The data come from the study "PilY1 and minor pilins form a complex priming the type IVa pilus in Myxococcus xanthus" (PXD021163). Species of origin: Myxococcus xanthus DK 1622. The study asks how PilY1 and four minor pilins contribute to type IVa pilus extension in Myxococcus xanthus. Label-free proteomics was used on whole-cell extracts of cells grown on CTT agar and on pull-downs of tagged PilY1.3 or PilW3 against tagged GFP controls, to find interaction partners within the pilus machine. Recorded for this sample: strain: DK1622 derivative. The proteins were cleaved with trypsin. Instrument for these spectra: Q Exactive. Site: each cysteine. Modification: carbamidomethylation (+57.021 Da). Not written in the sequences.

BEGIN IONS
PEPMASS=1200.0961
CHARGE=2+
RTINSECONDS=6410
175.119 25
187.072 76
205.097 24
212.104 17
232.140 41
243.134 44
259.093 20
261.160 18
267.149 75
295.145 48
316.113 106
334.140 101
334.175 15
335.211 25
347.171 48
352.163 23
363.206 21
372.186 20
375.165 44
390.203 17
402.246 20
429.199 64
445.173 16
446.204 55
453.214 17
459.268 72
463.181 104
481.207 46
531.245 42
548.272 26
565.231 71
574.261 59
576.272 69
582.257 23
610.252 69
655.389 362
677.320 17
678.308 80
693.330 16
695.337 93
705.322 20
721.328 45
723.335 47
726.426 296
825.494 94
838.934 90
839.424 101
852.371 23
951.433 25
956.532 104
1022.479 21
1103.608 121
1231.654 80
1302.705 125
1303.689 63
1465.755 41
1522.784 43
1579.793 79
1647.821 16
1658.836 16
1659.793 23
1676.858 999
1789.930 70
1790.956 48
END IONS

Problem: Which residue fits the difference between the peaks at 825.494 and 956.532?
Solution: Taking the difference yields 131.038, in agreement with methionine (M), residue mass 131.040.

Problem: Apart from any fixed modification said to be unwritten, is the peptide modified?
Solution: No, none.

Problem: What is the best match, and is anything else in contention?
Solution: FFGEELPGGYAQFMVAPVGGLGR 99%

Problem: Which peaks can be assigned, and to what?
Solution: 1676.858 = y17 | 655.389 = y7 | 726.426 = y8 | 1302.705 = y13 | 1103.608 = y11 | 316.113 = internal-GEE | 463.181 = internal-FGEE | 956.532 = y10 | 334.140 = internal-FGE | 825.494 = y9 | 695.337 = a6 | 838.934 = y17^2 | 1231.654 = y12 | 1579.793 = y16 | 187.072 = internal-GE | 267.149 = a2 | 459.268 = y5 | 1789.930 = y18 | 610.252 = b5 | 429.199 = internal-GEEL | 574.261 = internal-PGGYAQ | 446.204 = internal-PGGYA | 295.145 = b2 | 347.171 = internal-AQF | 723.335 = b6 | 481.207 = b4 | 243.134 = internal-EL | 375.165 = internal-PGGY | 1522.784 = y15 | 232.140 = y2 | 1465.755 = y14 | 175.119 = y1 | 205.097 = internal-FG | 352.163 = b3 | 582.257 = a5 | 705.322 = b6-18 | 259.093 = internal-EE | 402.246 = y4 | 453.214 = a4 | 212.104 = internal-PGG